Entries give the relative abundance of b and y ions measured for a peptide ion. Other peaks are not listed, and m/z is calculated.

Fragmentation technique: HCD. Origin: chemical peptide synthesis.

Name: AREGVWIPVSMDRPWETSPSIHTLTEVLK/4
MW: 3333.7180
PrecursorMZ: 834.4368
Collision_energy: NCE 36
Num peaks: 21
147.113 865 y1
260.197 477 y2
359.265 164 y3
470.777 134 y8^2+
513.278 313 b5
589.356 179 y5
699.357 999 b6
702.440 268 y6
749.385 209 b13^2+
803.487 418 y7
812.441 820 b7
844.753 104 b22^3+
878.436 313 b23^3+
940.546 358 y8
955.473 283 b16^2+
1005.996 104 b17^2+
1036.534 268 y27^3+
1049.512 194 b18^2+
1141.555 671 b20^2+
1198.097 552 b21^2+
1341.662 239 b12

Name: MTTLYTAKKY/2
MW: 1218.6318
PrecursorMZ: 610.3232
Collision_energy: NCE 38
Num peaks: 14
182.081 292 y1
233.095 584 b2
310.176 999 y2
334.143 200 b3
387.213 46 y6^2+
438.271 630 y3
443.755 61 y7^2+
494.279 61 y8^2+
509.308 338 y4
610.356 569 y5
773.419 676 y6
886.503 246 y7
987.551 277 y8
1088.599 123 y9

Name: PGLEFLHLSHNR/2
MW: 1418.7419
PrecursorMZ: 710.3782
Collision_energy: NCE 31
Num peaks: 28
155.081 290 b2
175.119 170 y1
268.166 270 b3
289.162 130 y2
382.202 60 y6^2+
397.208 390 b4
426.221 160 y3
438.744 40 y7^2+
512.278 70 y8^2+
513.253 559 y4
544.277 260 b5
576.799 130 y9^2+
623.322 20 b11^2+
626.337 559 y5
633.341 150 y10^2+
657.361 180 b6
661.852 260 y11^2+
763.396 999 y6
794.420 210 b7
876.480 529 y7
907.504 130 b8
994.536 50 b9
1023.548 410 y8
1131.595 20 b10
1152.591 190 y9
1245.637 40 b11
1265.675 40 y10
1322.696 60 y11

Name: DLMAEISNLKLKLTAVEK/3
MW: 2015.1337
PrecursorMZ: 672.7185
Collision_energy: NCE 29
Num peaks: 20
147.113 40 y1
229.118 390 b2
276.155 30 y2
360.159 150 b3
375.224 20 y3
431.196 60 b4
446.261 20 y4
515.337 10 y9^2+
547.309 20 y5
560.238 40 b5
628.900 30 y11^2+
660.393 30 y6
672.417 370 y12^2+
728.958 270 y13^2+
788.488 20 y7
793.480 470 y14^2+
821.466 20 b15^2+
828.998 999 y15^2+
894.519 749 y16^2+
901.572 30 y8

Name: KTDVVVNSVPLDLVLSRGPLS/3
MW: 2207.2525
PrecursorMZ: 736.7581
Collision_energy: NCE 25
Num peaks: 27
106.050 130 y1
219.134 140 y2
316.187 40 y3
365.216 80 y7^2+
373.208 50 y4
422.232 100 b8^2+
529.309 340 y5
543.314 60 b5
576.835 50 b11^2+
616.341 999 y6
633.874 659 y12^2+
642.382 70 b6
690.890 410 b13^2+
729.425 659 y7
740.424 330 b14^2+
796.967 140 b15^2+
828.494 240 y8
843.457 170 b8
918.533 250 b17^2+
942.525 599 b9
947.044 150 b18^2+
995.570 110 b19^2+
1052.112 110 b20^2+
1056.605 110 y10
1266.742 160 y12
1267.689 160 b12
1380.773 50 b13

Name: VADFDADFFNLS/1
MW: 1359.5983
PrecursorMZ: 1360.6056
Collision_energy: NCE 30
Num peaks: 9
171.113 260 b2
286.140 849 b3
433.208 509 b4
548.235 889 b5
619.272 440 b6
734.299 999 b7
881.368 629 b8
1028.436 130 b9
1255.563 160 b11

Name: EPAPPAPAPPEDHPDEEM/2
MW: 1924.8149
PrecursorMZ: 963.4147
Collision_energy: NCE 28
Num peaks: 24
227.103 20 b2
298.140 20 b3
395.193 50 b4
563.282 50 b6
598.232 20 y10^2+
620.223 100 y5
682.277 30 y12^2+
731.372 30 b8
757.282 50 y6
766.322 20 y14^2+
814.849 999 y15^2+
824.368 20 b16^2+
850.367 50 y16^2+
872.309 10 y7
888.889 20 b17^2+
1098.404 20 y9
1195.457 240 y10
1266.494 20 y11
1306.606 30 b13
1363.547 330 y12
1434.584 30 y13
1531.637 80 y14
1628.690 30 y15
1699.727 10 y16

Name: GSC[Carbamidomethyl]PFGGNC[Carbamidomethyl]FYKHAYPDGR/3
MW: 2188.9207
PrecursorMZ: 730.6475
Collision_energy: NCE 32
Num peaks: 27
145.061 30 b2
175.119 30 y1
232.140 599 y2
305.091 100 b3
347.167 20 y3
402.144 20 b4
408.193 80 y7^2+
444.220 300 y4
472.241 30 y8^2+
553.773 20 y9^2+
607.283 230 y5
627.307 20 y10^2+
678.321 260 y6
707.322 40 y11^2+
764.344 40 y12^2+
792.330 10 b14^2+
792.854 140 y13^2+
815.379 340 y7
821.365 500 y14^2+
894.899 390 y15^2+
943.426 999 y16^2+
1023.441 20 y17^2+
1106.538 70 y9
1253.606 40 y10
1413.637 20 y11
1527.680 10 y12
1641.723 20 y14

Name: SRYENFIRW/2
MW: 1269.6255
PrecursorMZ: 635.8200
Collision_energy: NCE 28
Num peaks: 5
533.775 999 b8^2+
735.394 333 y5
797.358 333 b6
910.442 333 b7
1027.500 666 y7

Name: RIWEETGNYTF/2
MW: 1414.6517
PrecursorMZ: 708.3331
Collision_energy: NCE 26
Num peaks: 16
166.086 360 y1
267.134 699 y2
270.192 80 b2
430.197 80 y3
456.272 110 b3
493.738 100 b8^2+
575.270 509 b9^2+
585.314 140 b4
625.794 500 b10^2+
702.309 30 y6
714.357 290 b5
815.405 250 b6
872.426 200 b7
986.469 999 b8
1149.532 949 b9
1250.580 210 b10